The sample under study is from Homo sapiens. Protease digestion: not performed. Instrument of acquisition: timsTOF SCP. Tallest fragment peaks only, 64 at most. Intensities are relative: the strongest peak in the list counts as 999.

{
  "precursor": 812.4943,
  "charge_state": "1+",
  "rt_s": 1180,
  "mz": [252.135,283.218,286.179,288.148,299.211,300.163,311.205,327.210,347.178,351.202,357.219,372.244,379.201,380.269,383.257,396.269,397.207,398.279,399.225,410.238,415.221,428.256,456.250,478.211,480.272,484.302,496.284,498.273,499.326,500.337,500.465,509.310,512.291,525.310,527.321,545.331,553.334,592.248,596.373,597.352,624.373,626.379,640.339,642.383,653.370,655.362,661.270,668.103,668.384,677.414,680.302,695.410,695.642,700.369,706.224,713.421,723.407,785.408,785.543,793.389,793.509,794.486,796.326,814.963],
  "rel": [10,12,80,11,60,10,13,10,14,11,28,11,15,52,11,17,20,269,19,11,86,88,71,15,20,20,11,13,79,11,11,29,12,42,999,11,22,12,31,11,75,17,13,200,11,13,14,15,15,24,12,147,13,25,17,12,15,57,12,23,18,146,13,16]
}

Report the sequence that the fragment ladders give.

The neutral mass calculated from the precursor m/z 812.4943 and charge 1+ is 811.487 Da.

y series | from C-terminus | start H2O + H+ (19.018):
y? 286.179: +267.161 = an unassigned stretch
y? 415.221: +129.042 = E
y? 642.383: +227.162 = a gap that fits K + V (order open)
y? 713.421: +71.038 = A
Last y ion to whole peptide (MH+): 99.07 = V

The b series is read from the N-terminus and starts from a proton (1.007):
b? 299.211: +298.204 = an unassigned stretch
b? 398.279: +99.068 = V
b? 527.321: +129.042 = E
b? 624.373: +97.052 = P
b? 695.410: +71.037 = A
Whole peptide (MH+, less water) minus the last b ion: 99.07 = V

Given the precursor mass, the b ion at 299.211 and the y ion at 642.383 break bonds that are 128.09 apart: K

So the match is VAKVEPAV, and its mass works out to 811.480 Da.

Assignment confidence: very strong
Fragment matches: [(286.179, "y3"), (299.211, "b3"), (357.219, "internal KVE"), (380.269, "b4-H2O"), (397.207, "y4-H2O"), (398.279, "b4"), (415.221, "y4"), (428.256, "internal AKVE"), (496.284, "y5-H2O"), (499.326, "a5"), (500.337, "a5 iso1"), (509.310, "b5-H2O"), (527.321, "b5"), (596.373, "a6"), (624.373, "b6"), (642.383, "y6"), (695.410, "b7"), (713.421, "y7"), (794.486, "p-H2O")]